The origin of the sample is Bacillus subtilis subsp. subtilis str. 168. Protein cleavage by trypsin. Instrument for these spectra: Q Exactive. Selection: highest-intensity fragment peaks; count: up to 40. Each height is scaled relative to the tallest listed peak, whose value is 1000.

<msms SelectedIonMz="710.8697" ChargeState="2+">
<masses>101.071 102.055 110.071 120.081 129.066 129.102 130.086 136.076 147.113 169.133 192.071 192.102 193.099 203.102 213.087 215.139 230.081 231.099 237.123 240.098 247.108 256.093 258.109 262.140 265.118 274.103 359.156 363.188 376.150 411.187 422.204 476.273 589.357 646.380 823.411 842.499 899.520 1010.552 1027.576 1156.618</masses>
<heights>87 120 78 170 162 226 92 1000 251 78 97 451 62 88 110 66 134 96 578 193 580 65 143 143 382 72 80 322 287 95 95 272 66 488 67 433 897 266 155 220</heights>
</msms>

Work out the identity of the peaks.
147.113 → y1
262.140 → y2
363.188 → y3
476.273 → y4
589.357 → y5
646.380 → y6
842.499 → y8
899.520 → y9
1027.576 → y10
1156.618 → y11
265.118 → b2
129.102 → y1-18
130.086 → y1-17
1010.552 → y10-17
247.108 → b2-18
376.150 → b3-18
237.123 → a2
203.102 → int. TE-28
213.087 → int. TE-18
215.139 → int. LT
231.099 → int. TE
240.098 → int. EQ-18
258.109 → int. EQ
359.156 → int. TEQ
101.071 → immonium Q
102.055 → immonium E
136.076 → immonium Y

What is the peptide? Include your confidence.
YTEQGPVGLLTDK 99%

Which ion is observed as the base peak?
m/z 136.076: immonium Y, the immonium ion of tyrosine.

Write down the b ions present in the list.
b2.

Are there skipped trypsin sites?
None were missed.